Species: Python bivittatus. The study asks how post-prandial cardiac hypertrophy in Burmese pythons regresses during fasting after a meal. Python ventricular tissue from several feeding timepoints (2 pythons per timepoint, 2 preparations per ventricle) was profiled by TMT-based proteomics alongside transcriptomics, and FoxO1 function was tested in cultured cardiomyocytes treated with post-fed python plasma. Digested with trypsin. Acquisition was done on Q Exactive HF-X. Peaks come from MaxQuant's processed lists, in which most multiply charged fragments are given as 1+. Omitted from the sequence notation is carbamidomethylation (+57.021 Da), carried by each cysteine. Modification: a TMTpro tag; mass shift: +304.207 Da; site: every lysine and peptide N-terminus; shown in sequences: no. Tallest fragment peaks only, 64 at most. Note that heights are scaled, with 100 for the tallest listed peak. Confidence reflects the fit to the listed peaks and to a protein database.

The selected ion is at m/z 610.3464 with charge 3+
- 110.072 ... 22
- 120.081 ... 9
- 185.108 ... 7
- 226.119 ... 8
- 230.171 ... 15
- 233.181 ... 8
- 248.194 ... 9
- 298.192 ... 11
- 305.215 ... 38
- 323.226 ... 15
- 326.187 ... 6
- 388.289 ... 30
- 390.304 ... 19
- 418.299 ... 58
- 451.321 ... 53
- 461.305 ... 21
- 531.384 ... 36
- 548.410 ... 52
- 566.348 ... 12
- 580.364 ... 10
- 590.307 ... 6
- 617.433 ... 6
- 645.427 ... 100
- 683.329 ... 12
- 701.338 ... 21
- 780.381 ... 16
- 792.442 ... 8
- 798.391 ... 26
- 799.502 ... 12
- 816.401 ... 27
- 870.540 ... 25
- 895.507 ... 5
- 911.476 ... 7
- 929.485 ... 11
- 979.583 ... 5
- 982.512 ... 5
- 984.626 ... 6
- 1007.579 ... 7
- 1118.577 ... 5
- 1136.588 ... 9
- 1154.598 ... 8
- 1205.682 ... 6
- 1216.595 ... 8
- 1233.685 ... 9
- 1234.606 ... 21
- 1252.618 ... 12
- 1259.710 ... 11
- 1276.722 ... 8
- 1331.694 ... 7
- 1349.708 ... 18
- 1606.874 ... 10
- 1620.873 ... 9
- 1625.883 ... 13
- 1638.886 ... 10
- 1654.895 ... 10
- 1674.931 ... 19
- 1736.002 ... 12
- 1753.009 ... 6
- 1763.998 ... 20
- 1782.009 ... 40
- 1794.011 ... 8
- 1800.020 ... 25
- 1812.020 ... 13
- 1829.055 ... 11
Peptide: ILNPSAIPEDK + an aluminium ion in place of three protons (+23.958 Da) (site open)
Reliability: 90%
Protein: Myosin heavy chain, cardiac muscle isoform isoform X3 (LOC103050634, A0A9F2QWV4)
Species: Python bivittatus
Neutral mass: 1828.017 Da
Fragment assignments:
- 110.072 ... 22 = unknown
- 120.081 ... 9 = unknown
- 185.108 ... 7 = unknown
- 226.119 ... 8 = unknown
- 230.171 ... 15 = unknown
- 233.181 ... 8 = unknown
- 248.194 ... 9 = unknown
- 298.192 ... 11 = unknown
- 305.215 ... 38 = tag ion
- 323.226 ... 15 = unknown
- 326.187 ... 6 = unknown
- 388.289 ... 30 = unknown
- 390.304 ... 19 = a1
- 418.299 ... 58 = b1
- 451.321 ... 53 = y1
- 461.305 ... 21 = unknown
- 531.384 ... 36 = b2
- 548.410 ... 52 = unknown
- 566.348 ... 12 = y2
- 580.364 ... 10 = unknown
- 590.307 ... 6 = unknown
- 617.433 ... 6 = a3
- 645.427 ... 100 = b3
- 683.329 ... 12 = unknown
- 701.338 ... 21 = y3-H2O
- 780.381 ... 16 = unknown
- 792.442 ... 8 = unknown
- 798.391 ... 26 = y4-H2O
- 799.502 ... 12 = unknown
- 816.401 ... 27 = y4
- 870.540 ... 25 = unknown
- 895.507 ... 5 = unknown
- 911.476 ... 7 = y5-H2O
- 929.485 ... 11 = y5
- 979.583 ... 5 = unknown
- 982.512 ... 5 = y6-H2O
- 984.626 ... 6 = unknown
- 1007.579 ... 7 = unknown
- 1118.577 ... 5 = unknown
- 1136.588 ... 9 = unknown
- 1154.598 ... 8 = unknown
- 1205.682 ... 6 = unknown
- 1216.595 ... 8 = unknown
- 1233.685 ... 9 = unknown
- 1234.606 ... 21 = unknown
- 1252.618 ... 12 = unknown
- 1259.710 ... 11 = unknown
- 1276.722 ... 8 = unknown
- 1331.694 ... 7 = unknown
- 1349.708 ... 18 = unknown
- 1606.874 ... 10 = unknown
- 1620.873 ... 9 = unknown
- 1625.883 ... 13 = unknown
- 1638.886 ... 10 = unknown
- 1654.895 ... 10 = unknown
- 1674.931 ... 19 = unknown
- 1736.002 ... 12 = unknown
- 1753.009 ... 6 = unknown
- 1763.998 ... 20 = unknown
- 1782.009 ... 40 = unknown
- 1794.011 ... 8 = unknown
- 1800.020 ... 25 = unknown
- 1812.020 ... 13 = unknown
- 1829.055 ... 11 = unknown